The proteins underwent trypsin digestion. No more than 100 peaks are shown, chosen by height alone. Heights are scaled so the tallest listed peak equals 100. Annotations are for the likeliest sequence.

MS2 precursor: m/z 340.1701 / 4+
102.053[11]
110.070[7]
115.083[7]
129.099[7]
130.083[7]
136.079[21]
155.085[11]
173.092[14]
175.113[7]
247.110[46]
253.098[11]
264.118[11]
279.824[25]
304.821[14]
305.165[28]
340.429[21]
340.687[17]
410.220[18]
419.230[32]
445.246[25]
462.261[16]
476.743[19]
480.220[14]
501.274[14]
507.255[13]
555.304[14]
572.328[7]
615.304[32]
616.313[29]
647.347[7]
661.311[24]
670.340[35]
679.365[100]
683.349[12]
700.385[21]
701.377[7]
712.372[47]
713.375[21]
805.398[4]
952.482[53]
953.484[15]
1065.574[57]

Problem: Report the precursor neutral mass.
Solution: Result 1356.651 Da; calc: (m/z − 1.00728) × 4.

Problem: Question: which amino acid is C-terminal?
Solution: Arginine (R)

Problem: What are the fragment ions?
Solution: 110.070 is Imm-H, 136.079 is Imm-Y, 279.824 is y(7)+++, 410.220 is y(7)-H2O++, 419.230 is y(7)++, 476.743 is y(8)++, 555.304 is y(5)-NH3, 572.328 is y(5), 683.349 is y(6)-NH3, 700.385 is y(6), 952.482 is y(8), 953.484 is y(8) M+1, 1065.574 is y(9)

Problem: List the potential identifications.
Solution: EYLDHQSGRPR
Chance of being right: 99%